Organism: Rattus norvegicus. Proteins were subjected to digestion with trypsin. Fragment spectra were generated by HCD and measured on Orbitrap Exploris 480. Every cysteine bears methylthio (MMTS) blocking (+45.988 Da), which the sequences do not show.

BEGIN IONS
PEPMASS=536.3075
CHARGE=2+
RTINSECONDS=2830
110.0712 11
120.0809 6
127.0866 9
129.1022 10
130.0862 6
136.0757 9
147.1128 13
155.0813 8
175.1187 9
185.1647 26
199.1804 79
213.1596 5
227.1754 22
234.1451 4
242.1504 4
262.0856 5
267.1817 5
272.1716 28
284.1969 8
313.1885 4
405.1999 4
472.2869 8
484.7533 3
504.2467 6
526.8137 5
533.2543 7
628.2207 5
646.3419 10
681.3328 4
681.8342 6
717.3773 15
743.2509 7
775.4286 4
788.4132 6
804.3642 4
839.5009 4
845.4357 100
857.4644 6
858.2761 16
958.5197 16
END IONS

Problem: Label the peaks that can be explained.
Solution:
mz,ion
129.1022,y1-H2O
130.0862,y1-NH3
147.1128,y1
199.1804,a2
227.1754,b2
242.1504,internal-LQ
284.1969,b3
313.1885,internal-ALQ
405.1999,y3
533.2543,y4
646.3419,y5
717.3773,y6
788.4132,y7
845.4357,y8
958.5197,y9

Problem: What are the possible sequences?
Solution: LLGAALQEEK [high]

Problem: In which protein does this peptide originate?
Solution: Adenylyltransferase and sulfurtransferase MOCS3 (Mocs3, A0ABK0L1R3), residues 480 to 489.

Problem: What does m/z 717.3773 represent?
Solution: Peak at m/z 717.3773, assigned y6: the last 6 residues (ALQEEK), charge 1+.

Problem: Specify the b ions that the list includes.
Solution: b2 and b3.